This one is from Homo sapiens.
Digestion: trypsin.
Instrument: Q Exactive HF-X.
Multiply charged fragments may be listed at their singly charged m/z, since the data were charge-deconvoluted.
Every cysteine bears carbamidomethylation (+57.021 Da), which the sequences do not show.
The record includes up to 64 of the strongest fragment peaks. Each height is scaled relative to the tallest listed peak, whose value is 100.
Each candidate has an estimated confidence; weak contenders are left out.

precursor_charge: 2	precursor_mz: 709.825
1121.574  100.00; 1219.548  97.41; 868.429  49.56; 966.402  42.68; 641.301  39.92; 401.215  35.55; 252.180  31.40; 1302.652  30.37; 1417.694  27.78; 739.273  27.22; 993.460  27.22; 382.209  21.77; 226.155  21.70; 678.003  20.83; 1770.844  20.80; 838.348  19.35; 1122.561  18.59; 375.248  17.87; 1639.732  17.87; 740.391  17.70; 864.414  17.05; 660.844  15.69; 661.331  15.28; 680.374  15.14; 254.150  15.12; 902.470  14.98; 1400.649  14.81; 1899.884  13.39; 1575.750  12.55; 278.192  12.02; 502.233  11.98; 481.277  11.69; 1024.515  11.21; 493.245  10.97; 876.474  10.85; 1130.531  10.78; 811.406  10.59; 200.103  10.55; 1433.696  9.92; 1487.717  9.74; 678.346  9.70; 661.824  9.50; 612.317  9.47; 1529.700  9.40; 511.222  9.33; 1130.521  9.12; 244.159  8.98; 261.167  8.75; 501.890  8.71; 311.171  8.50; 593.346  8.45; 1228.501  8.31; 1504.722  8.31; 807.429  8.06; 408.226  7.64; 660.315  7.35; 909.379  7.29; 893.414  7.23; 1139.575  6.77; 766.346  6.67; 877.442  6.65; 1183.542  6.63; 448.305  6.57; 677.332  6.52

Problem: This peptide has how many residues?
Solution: Peptide length = 15 residues.

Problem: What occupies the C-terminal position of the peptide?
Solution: R (arginine).

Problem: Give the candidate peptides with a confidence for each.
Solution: QAPGVGAVGGGS[Phospho]PER
Chance of being right: 99%

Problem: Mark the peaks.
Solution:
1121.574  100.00 y13-H3PO4; 1219.548  97.41 y13; 868.429  49.56 y10-H3PO4; 966.402  42.68 y10; 641.301  39.92 y7-H3PO4; 401.215  35.55 y3; 252.180  31.40 unknown; 1302.652  30.37 unknown; 1417.694  27.78 unknown; 739.273  27.22 y7; 993.460  27.22 unknown; 382.209  21.77 int(PGVGA); 226.155  21.70 unknown; 678.003  20.83 unknown; 1770.844  20.80 unknown; 838.348  19.35 y8; 1122.561  18.59 unknown; 375.248  17.87 unknown; 1639.732  17.87 unknown; 740.391  17.70 unknown; 864.414  17.05 unknown; 660.844  15.69 prec-H3PO4++; 661.331  15.28 unknown; 680.374  15.14 b8; 254.150  15.12 int(PGV); 902.470  14.98 unknown; 1400.649  14.81 unknown; 1899.884  13.39 unknown; 1575.750  12.55 unknown; 278.192  12.02 unknown; 502.233  11.98 unknown; 481.277  11.69 int(PGVGAV); 1024.515  11.21 y12-H3PO4; 493.245  10.97 b6-NH3; 876.474  10.85 unknown; 1130.531  10.78 unknown; 811.406  10.59 y9-H3PO4; 200.103  10.55 b2; 1433.696  9.92 unknown; 1487.717  9.74 unknown; 678.346  9.70 unknown; 661.824  9.50 unknown; 612.317  9.47 unknown; 1529.700  9.40 unknown; 511.222  9.33 unknown; 1130.521  9.12 unknown; 244.159  8.98 unknown; 261.167  8.75 unknown; 501.890  8.71 unknown; 311.171  8.50 int(PGVG); 593.346  8.45 unknown; 1228.501  8.31 unknown; 1504.722  8.31 unknown; 807.429  8.06 unknown; 408.226  7.64 unknown; 660.315  7.35 unknown; 909.379  7.29 y9; 893.414  7.23 unknown; 1139.575  6.77 unknown; 766.346  6.67 unknown; 877.442  6.65 unknown; 1183.542  6.63 unknown; 448.305  6.57 unknown; 677.332  6.52 unknown

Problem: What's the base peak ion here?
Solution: m/z 1121.574 is due to y13-H3PO4, that is, the last 13 residues (PGVGAVGGGSPER), charge 1+ after loss of phosphoric acid.

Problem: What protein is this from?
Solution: OTU domain-containing protein 5 (OTUD5, Q96G74), residues 154 to 168.

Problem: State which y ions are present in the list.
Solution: y3, y7, y8, y9, y10 and y13.

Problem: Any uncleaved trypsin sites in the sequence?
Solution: No.